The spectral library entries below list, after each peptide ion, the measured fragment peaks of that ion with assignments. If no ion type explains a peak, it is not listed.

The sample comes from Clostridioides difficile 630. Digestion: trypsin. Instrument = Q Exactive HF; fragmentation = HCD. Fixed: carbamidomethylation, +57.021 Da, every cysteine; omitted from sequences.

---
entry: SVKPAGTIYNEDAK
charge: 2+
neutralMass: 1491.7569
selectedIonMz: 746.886
peaks:
- [129.1025, 1000, "y1-H2O"]
- [147.1126, 33, "y1"]
- [159.1129, 105, "a2"]
- [218.1502, 70, "y2"]
- [226.1183, 18, "int. PAG"]
- [327.1664, 26, "int. PAGT"]
- [333.1773, 27, "y3"]
- [412.2542, 17, "b4"]
- [440.2531, 22, "int. PAGTI"]
- [462.2222, 20, "y4"]
- [576.2626, 44, "y5"]
- [589.7845, 32, "y11²⁺"]
- [644.8314, 20, "y12-H2O²⁺"]
- [653.8361, 88, "y12²⁺"]
- [739.3263, 77, "y6"]
- [852.4157, 24, "y7"]
- [953.4628, 17, "y8"]
- [1010.4792, 85, "y9"]
- [1081.5165, 64, "y10"]
- [1160.5618, 52, "y11-H2O"]
- [1161.5490, 38, "y11-NH3"]
- [1178.5698, 458, "y11"]
- [1306.6727, 17, "y12"]
Match confidence: firm, 99%

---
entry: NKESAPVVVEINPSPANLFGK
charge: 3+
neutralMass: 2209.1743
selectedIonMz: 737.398
peaks:
- [120.0814, 99, "imm F"]
- [129.1025, 125, "y1-H2O"]
- [157.0979, 109, "int. PS-CO"]
- [185.0923, 78, "int. PS"]
- [197.1282, 193, "int. PV"]
- [199.1445, 76, "int. VV"]
- [204.1344, 136, "y2"]
- [212.1031, 73, "int. NP"]
- [228.1346, 102, "int. IN"]
- [229.1180, 207, "int. VE"]
- [283.1399, 114, "int. PAN"]
- [296.1973, 82, "int. PVV"]
- [314.1588, 100, "b6²⁺"]
- [351.2041, 114, "y3"]
- [355.1611, 144, "b3-NH3"]
- [373.7148, 81, "y7²⁺"]
- [396.2224, 113, "int. PANL"]
- [413.2279, 274, "b8²⁺"]
- [462.7613, 132, "b9²⁺"]
- [464.2877, 70, "y4"]
- [465.7587, 108, "y9²⁺"]
- [524.3072, 84, "int. PVVVE"]
- [530.2584, 206, "b5"]
- [578.3311, 87, "y5"]
- [580.3113, 117, "int. PSPANL"]
- [726.3796, 518, "b7"]
- [746.4205, 618, "y7"]
- [825.4471, 777, "b8"]
- [833.4542, 182, "y8"]
- [924.5135, 182, "b9"]
- [930.5041, 1000, "y9"]
- [1044.5443, 333, "y10"]
- [1053.5586, 341, "b10"]
- [1157.6327, 83, "y11"]
Match confidence: firm, 99%

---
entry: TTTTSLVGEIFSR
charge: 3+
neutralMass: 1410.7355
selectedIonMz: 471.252
peaks:
- [102.0552, 93, "imm E"]
- [120.0811, 175, "imm F"]
- [157.0974, 96, "int. VG"]
- [158.0928, 51, "y1-NH3"]
- [159.0767, 109, "int. GE-CO"]
- [175.1068, 78, "a2"]
- [175.1217, 172, "y1"]
- [185.0921, 127, "b2-H2O"]
- [187.0717, 165, "int. GE"]
- [203.1026, 120, "b2"]
- [205.1147, 47, "y3²⁺"]
- [245.1243, 83, "y2-NH3"]
- [262.1512, 197, "y2"]
- [286.1385, 89, "b3-H2O"]
- [300.1559, 68, "int. GEI"]
- [392.1930, 85, "y3-NH3"]
- [409.2196, 626, "y3"]
- [474.2194, 93, "b5-H2O"]
- [522.3035, 494, "y4"]
- [587.3047, 77, "b6-H2O"]
- [651.3467, 172, "y5"]
- [690.3594, 79, "y6-H2O"]
- [691.3439, 39, "y6-NH3"]
- [708.3679, 1000, "y6"]
- [807.4352, 173, "y7"]
Match confidence: firm, 99%

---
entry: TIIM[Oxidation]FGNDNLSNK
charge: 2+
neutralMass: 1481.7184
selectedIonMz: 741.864
peaks:
- [120.0810, 71, "imm F"]
- [129.1024, 273, "y1-H2O"]
- [147.1135, 84, "y1"]
- [187.1445, 1000, "a2"]
- [215.1394, 524, "b2"]
- [230.0779, 56, "int. ND"]
- [261.1257, 179, "int. IM[Oxidation]"]
- [261.1567, 159, "y2"]
- [328.2241, 68, "b3"]
- [348.1879, 159, "y3"]
- [575.3095, 60, "y5"]
- [804.3830, 46, "y7"]
- [861.4129, 315, "y8"]
- [991.4419, 59, "y9-NH3"]
- [1008.4755, 540, "y9"]
- [1155.5135, 223, "y10"]
- [1268.5917, 68, "y11"]
Match confidence: firm, 99%

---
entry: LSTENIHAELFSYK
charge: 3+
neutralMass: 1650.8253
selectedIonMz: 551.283
peaks:
- [110.0717, 255, "imm H"]
- [120.0813, 314, "imm F"]
- [129.1027, 479, "y1-H2O"]
- [130.0865, 349, "y1-NH3"]
- [136.0759, 564, "imm Y"]
- [147.1132, 539, "y1"]
- [173.1286, 636, "a2"]
- [189.0872, 285, "int. ST"]
- [201.1241, 297, "b2"]
- [209.1037, 193, "int. HA"]
- [231.0984, 266, "int. TE"]
- [244.0936, 166, "int. EN"]
- [310.1774, 303, "y2"]
- [345.1414, 348, "int. TEN"]
- [397.2079, 343, "y3"]
- [432.1735, 165, "int. STEN"]
- [497.7554, 308, "y8²⁺"]
- [544.2762, 209, "y4"]
- [657.3589, 188, "y5"]
- [667.3286, 174, "y11-NH3²⁺"]
- [726.3660, 289, "y12²⁺"]
- [769.8876, 299, "y13²⁺"]
- [786.4069, 288, "y6"]
- [857.4401, 715, "y7"]
- [994.4993, 1000, "y8"]
Match confidence: firm, 99%

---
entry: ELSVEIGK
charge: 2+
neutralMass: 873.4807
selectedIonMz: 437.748
peaks:
- [102.0555, 120, "a1"]
- [129.1025, 357, "y1-H2O"]
- [130.0865, 124, "y1-NH3"]
- [143.1181, 139, "int. IG-CO"]
- [147.1128, 228, "y1"]
- [171.1130, 112, "int. IG"]
- [186.1243, 221, "y2-H2O"]
- [187.1076, 351, "y2-NH3"]
- [204.1345, 1000, "y2"]
- [215.1393, 849, "a2"]
- [225.1235, 188, "b2-H2O"]
- [243.1347, 98, "b2"]
- [312.1570, 139, "b3-H2O"]
- [316.1511, 403, "int. SVE"]
- [317.2185, 604, "y3"]
- [411.2253, 111, "b4-H2O"]
- [428.2516, 406, "y4-H2O"]
- [446.2617, 685, "y4"]
- [545.3271, 214, "y5"]
- [632.3616, 764, "y6"]
Match confidence: firm, 99%